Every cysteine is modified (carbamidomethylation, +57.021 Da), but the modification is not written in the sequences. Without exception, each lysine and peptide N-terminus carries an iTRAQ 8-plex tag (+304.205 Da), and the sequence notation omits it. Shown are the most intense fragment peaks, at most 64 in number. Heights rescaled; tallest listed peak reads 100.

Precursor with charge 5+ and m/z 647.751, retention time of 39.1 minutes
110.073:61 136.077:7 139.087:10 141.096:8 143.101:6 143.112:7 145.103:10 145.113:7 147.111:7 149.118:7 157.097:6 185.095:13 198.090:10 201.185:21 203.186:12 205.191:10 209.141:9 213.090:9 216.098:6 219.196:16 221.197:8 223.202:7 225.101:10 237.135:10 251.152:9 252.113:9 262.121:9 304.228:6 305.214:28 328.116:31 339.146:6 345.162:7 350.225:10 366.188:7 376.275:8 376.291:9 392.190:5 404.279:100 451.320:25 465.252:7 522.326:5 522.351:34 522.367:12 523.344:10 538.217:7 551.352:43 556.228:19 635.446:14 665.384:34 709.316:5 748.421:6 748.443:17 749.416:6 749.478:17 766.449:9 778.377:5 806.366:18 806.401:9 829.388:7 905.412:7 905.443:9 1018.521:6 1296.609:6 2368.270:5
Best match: VFNTTPDDLDLHVIYDVSHNIAK
Match probability: 90%
Elemental formula: C132[13C]14H228N36[15N]2O44
Monoisotopic mass: 3233.7182 Da
Backbone bonds with an ion: 9 of 22
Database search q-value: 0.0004
Protein: RNA-splicing ligase RtcB homolog (RTCB, A0ABI7ZBM5)
Location: 335-357
Protein's organism: Felis catus
Precursor neutral mass: 3233.719 Da
Residues whose order the peaks leave open: P6-H19
Fragment ions:
* 110.073 = Imm-H
* 136.077 = Imm-Y
* 185.095 = int(PD-CO)
* 209.141 = int(HV-CO)
* 213.090 = int(PD)
* 216.098 = int(NT)
* 225.101 = int(SH)
* 237.135 = int(HV)
* 251.152 = int(LH)
* 252.113 = int(HN)
* 262.121 = int(FN)
* 305.214 = intact tag
* 328.116 = int(PDD)
* 376.291 = a1
* 404.279 = b1
* 451.320 = y1
* 522.351 = y2
* 523.344 = a2
* 551.352 = b2
* 556.228 = int(PDDLD)
* 635.446 = y3
* 665.384 = b3
* 748.421 = b4-H2O
* 749.416 = b4-NH3
* 749.478 = y4
* 766.449 = b4
* 2368.270 = y18

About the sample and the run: Species sampled: Felis catus. The sample: time: 7 days post-infection. Enzymatic digestion was performed using trypsin. Instrument | TripleTOF 5600.